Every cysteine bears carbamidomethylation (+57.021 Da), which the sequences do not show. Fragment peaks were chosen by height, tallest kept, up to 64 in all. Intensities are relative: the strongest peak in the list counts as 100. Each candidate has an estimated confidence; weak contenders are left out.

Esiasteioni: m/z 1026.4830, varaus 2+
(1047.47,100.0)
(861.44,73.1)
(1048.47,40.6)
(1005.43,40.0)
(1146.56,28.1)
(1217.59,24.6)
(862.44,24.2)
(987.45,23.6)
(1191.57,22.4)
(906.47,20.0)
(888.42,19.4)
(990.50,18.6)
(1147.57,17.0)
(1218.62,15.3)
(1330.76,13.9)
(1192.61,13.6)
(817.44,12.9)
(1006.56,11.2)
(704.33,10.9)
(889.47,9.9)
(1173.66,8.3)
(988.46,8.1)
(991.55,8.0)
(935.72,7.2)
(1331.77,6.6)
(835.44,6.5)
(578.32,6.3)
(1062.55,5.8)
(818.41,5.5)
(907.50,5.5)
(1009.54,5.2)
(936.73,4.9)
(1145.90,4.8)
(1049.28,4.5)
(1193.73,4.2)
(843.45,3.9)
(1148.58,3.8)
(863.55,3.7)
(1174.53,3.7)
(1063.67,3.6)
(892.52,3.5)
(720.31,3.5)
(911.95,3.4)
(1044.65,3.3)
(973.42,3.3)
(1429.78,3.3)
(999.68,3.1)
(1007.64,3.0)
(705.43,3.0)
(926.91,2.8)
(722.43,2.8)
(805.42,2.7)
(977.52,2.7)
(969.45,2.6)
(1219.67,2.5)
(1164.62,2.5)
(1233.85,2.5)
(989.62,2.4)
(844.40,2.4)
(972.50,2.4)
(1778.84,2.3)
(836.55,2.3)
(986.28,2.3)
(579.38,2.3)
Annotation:
  578.32 y5+
  861.44 y8+ +PGE
  990.50 y9+ +E
  1047.47 y10+ +G
  1146.56 y11+ +V
  1217.59 y12+ +A
  1330.76 y13+ +L
  1429.78 y14+ +V
  722.43 b6+
  835.44 b7+ +L
  906.47 b8+ +A
  1005.43 b9+ +V
  1062.55 b10+ +G
  1191.57 b11+ +E
  843.45 y8-H2O+
  972.50 y9-H2O+
  973.42 y9-NH3+
  704.33 b6-H2O+
  817.44 b7-H2O+
  888.42 b8-H2O+
  987.45 b9-H2O+
  1044.65 b10-H2O+
  1173.66 b11-H2O+
  977.52 a9+
  579.38 y5+ iso1
  705.43 b6-H2O+ iso1
  836.55 b7+ iso1
  862.44 y8+ iso1
  889.47 b8-H2O+ iso1
  907.50 b8+ iso1
  988.46 b9-H2O+ iso1
  991.55 y9+ iso1
  1006.56 b9+ iso1
  1048.47 y10+ iso1
  1063.67 b10+ iso1
  1147.57 y11+ iso1
  1174.53 b11-H2O+ iso1
  1192.61 b11+ iso1
  1218.62 y12+ iso1
  1331.77 y13+ iso1
Proposed peptide: SLCFDVLAVGEPGESSEQK, probability 0.99
Mods: only the fixed ones
Chemical formula: C87H138N22O33S
Calculated monoisotopic mass: 2050.9517 Da
Explained intensity: 88%
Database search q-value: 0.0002
Organism: Mycobacterium tuberculosis
Observed mass: 2050.951 Da
Stretches of unproven order: S1-D5, P12-E14, S15-K19

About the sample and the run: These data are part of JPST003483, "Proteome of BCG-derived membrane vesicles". The material is from Mycobacterium tuberculosis variant bovis BCG. Sample details: strain: BCG; material: membrane vesicles; extract: SDS-PAGE in-gel tryptic digest. Peptides were produced with trypsin as the protease. The mass spectrometer used for acquisition was LTQ Orbitrap Velos Pro. Low-resolution MS/MS; allow 0.5 m/z on fragment masses.